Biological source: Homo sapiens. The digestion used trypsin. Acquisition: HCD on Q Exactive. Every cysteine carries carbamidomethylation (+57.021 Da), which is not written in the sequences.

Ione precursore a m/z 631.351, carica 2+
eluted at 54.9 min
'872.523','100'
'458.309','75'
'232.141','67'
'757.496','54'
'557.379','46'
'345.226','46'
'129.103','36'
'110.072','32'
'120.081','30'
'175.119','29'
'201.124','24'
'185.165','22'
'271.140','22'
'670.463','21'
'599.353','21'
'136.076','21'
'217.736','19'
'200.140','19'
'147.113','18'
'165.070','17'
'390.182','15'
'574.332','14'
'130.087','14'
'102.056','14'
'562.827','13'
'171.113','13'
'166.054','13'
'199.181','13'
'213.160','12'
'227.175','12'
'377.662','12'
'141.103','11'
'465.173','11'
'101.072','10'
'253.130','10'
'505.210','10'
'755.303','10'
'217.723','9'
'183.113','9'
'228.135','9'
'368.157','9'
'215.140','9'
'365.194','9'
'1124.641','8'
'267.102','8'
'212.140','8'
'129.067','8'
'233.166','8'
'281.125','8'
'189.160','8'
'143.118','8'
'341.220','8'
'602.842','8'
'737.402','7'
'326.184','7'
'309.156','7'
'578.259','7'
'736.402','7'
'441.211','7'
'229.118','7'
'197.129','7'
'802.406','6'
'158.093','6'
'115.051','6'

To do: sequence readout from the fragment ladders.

Precursor m/z 631.351 at 2+ works out to 1260.687 Da neutral mass.

y ladder as read from the C-terminus, with water plus a proton (19.018) as the base:
y1 175.119: +156.101 = R
y2 232.141: +57.022 = G
y3 345.226: +113.085 = L/I
y4 458.309: +113.083 = L/I
y5 557.379: +99.070 = V
y6 670.463: +113.084 = L/I
y7 757.496: +87.033 = S
y8 872.523: +115.027 = D
From the last y ion up to MH+: 389.17 = a gap, not read here

b series, read from the N-terminus, beginning at a proton (1.007):
b ion 390.182: +389.175 = a gap, not read here
b ion 505.210: +115.028 = D

Partial sequence: <gap 389.175>DSLVLLGR. Read L as L or I.

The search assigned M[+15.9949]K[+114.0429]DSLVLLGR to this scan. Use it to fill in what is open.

Gap 389.175 -> M[+15.9949]K[+114.0429] (389.173)
Peptide mass: 1260.686 Da (calculated).

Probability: 0.99
Peak identities:
- internal LG-CO, 143.118
- y1-NH3+, 158.093
- internal LG, 171.113
- y1+, 175.119
- internal SL-H2O, 183.113
- internal LV-CO, 185.165
- internal LL-CO, 199.181
- internal SL, 201.124
- internal LV, 213.160
- internal LL, 227.175
- y2+, 232.141
- b2-CH4SO+, 326.184
- y3+, 345.226
- b2+, 390.182
- b3-CH4SO+, 441.211
- y4+, 458.309
- b3+, 505.210
- y5+, 557.379
- precursor-CH4SO++, 599.353
- y6+, 670.463
- y7+, 757.496
- y8+, 872.523